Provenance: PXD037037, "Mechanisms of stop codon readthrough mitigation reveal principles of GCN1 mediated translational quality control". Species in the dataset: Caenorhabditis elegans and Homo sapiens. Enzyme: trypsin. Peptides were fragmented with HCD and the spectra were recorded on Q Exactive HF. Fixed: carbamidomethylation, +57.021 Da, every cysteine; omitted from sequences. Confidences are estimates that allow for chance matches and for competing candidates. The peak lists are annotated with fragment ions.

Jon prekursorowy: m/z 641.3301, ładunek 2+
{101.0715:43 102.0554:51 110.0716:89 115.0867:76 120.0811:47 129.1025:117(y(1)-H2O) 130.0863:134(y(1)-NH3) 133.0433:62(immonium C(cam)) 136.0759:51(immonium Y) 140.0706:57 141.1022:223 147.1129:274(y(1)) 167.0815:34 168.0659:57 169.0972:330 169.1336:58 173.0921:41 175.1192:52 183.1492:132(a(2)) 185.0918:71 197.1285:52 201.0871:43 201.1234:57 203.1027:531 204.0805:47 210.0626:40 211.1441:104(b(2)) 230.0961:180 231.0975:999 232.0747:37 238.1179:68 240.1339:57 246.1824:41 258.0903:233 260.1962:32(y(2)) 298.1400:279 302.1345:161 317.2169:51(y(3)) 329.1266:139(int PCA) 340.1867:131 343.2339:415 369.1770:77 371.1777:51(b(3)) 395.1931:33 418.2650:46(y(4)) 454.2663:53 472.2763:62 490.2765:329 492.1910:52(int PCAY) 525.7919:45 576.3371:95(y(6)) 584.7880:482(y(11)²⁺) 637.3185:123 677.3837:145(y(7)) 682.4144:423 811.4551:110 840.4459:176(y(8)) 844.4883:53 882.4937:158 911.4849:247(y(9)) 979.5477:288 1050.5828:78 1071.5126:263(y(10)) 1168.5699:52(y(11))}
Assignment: IPCAYTGTTGIK (0.99)
Formula: C56H92N14O18S | Theoretical neutral mass: 1280.6435 Da | Explained intensity: 30% | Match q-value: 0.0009 | From protein: fatty acid amide hydrolase (faah-2, Q17447) | Protein positions: 242-253 | Species: Caenorhabditis elegans | Neutral mass: 1280.646 Da | Residues whose order the peaks leave open: G7-T8